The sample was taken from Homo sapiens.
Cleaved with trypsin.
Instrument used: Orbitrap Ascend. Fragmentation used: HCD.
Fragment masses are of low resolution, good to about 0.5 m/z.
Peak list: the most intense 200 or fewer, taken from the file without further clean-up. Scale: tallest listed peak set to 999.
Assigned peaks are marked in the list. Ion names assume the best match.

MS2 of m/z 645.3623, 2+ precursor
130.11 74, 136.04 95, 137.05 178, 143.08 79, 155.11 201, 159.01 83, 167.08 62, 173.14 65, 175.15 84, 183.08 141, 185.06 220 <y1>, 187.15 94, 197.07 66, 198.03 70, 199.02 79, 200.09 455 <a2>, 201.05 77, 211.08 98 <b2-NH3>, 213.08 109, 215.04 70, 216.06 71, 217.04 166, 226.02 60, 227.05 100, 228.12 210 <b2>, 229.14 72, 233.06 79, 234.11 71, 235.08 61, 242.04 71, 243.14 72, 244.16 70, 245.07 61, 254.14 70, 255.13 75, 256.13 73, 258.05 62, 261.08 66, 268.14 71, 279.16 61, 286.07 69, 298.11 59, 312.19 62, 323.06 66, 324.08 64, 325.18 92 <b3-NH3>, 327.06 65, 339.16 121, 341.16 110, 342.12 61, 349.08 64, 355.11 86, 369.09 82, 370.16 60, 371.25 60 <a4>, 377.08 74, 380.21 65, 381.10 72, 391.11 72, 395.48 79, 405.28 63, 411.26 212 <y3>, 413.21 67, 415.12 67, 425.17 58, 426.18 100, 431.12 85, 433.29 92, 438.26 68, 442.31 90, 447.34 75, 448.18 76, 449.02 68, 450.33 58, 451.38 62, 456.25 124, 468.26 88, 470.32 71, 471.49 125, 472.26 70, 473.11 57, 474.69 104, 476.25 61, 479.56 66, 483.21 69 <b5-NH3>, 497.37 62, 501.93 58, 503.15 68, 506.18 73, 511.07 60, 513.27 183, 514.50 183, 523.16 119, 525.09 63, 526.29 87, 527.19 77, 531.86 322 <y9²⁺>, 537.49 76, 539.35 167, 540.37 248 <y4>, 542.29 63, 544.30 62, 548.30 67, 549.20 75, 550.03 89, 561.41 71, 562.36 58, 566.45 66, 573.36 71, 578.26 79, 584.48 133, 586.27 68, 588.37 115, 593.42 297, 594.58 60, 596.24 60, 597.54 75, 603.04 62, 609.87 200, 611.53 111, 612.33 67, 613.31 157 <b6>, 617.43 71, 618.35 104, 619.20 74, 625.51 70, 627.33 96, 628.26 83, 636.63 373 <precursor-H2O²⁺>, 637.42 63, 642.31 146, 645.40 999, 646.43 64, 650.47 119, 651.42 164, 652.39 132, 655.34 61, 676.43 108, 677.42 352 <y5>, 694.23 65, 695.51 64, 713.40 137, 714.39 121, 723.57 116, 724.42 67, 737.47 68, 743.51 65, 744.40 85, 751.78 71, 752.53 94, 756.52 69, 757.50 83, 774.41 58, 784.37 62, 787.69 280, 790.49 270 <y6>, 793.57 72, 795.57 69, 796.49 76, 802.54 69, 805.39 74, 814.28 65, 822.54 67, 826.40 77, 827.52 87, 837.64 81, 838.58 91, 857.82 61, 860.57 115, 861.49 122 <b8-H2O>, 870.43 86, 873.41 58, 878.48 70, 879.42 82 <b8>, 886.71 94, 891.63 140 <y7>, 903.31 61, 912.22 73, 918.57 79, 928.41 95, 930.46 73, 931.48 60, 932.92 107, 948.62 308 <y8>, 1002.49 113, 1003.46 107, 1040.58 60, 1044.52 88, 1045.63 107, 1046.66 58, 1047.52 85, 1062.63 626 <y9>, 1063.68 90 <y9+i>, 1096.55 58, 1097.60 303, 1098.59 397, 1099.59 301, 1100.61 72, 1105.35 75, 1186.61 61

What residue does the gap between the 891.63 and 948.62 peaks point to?
Difference 56.99, in line with glycine (G) (residue mass 57.02).

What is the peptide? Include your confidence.
NLNGTLHELLR[Label:13C(6)15N(4)] (0.99)

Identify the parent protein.
Delta-1-pyrroline-5-carboxylate synthase (ALDH18A1, P54886), residues 202 to 212.

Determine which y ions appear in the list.
y1, y3, y4, y5, y6, y7, y8 and y9.

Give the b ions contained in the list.
b2, b6 and b8.